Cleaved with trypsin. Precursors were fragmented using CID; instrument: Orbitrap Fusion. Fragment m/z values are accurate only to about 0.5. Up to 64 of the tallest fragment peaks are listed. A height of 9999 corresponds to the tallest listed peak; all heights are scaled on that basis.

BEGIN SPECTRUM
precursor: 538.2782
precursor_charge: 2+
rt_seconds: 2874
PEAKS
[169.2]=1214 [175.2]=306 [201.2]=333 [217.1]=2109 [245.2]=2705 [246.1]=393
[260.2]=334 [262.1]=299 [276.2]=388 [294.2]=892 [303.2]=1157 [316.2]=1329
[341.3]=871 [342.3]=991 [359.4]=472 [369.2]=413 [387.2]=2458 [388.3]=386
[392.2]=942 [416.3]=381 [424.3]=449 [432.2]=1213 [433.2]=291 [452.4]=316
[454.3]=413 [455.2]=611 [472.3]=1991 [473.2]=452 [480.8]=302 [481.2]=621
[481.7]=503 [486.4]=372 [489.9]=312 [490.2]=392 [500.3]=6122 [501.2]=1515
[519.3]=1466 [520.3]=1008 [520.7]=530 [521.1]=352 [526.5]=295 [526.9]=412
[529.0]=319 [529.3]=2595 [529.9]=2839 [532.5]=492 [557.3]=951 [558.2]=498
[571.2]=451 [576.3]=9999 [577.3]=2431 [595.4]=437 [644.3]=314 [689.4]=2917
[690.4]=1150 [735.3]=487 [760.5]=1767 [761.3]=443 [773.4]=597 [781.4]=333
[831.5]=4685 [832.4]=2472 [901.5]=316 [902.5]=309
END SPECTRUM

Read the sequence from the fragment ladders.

The precursor m/z of 538.2782 at charge 2+ translates to a neutral mass of 1074.542 Da.

We read the y series from the C-terminus, starting from water plus a proton (19.018):
y1 175.2: +156.2 = R
y 303.2: +128.0 = a gap that may be K/Q, or A + G (this step gives no order)
y 432.2: +129.0 = E
y 519.3: +87.1 = S
y 576.3: +57.0 = G
y 689.4: +113.1 = L/I
y 760.5: +71.1 = A
y 831.5: +71.0 = A
MH+ exceeds the last y ion by 244.0, corresponding to a gap that may be D + E, or F + P, or L/I + M, or M(+15.99) + P (this step gives no order)

With a proton (1.007) as the starting point, the b ladder from the N-terminus reads:
b2 245.2: +244.2 = a gap that may be D + E, or F + P, or L/I + M, or M(+15.99) + P (this step gives no order)
b3 316.2: +71.0 = A
b4 387.2: +71.0 = A
b5 500.3: +113.1 = L/I
b6 557.3: +57.0 = G
b7 644.3: +87.0 = S
b8 773.4: +129.1 = E
b 901.5: +128.1 = a gap that may be K/Q, or A + G (this step gives no order)
Beyond the last b ion, up to the whole peptide (MH+, less water): 156.0 = R

These steps get as far as [244.2 Da]AALGSE[128.1 Da]R, leaving the gaps open. Leu and Ile weigh the same, so both are written L.

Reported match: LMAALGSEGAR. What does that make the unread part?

LM accounts for the 244.2 gap (calc. 244.125).
GA accounts for the 128.1 gap (calc. 128.059).
The peptide's calculated mass is 1074.549 Da.

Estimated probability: 99%
Explained peaks:
* 175.2 = y(1)
* 217.1 = a(2)
* 245.2 = b(2)
* 260.2 = y(5)²⁺
* 303.2 = y(3)
* 316.2 = b(3)
* 369.2 = b(4)-H2O
* 387.2 = b(4)
* 388.3 = b(4) M+1
* 432.2 = y(4)
* 433.2 = y(4) M+1
* 472.3 = a(5)
* 500.3 = b(5)
* 519.3 = y(5)
* 557.3 = b(6)
* 576.3 = y(6)
* 577.3 = y(6) M+1
* 644.3 = b(7)
* 689.4 = y(7)
* 690.4 = y(7) M+1
* 760.5 = y(8)
* 761.3 = y(8) M+1
* 773.4 = b(8)
* 831.5 = y(9)
* 832.4 = y(9) M+1
* 901.5 = b(10)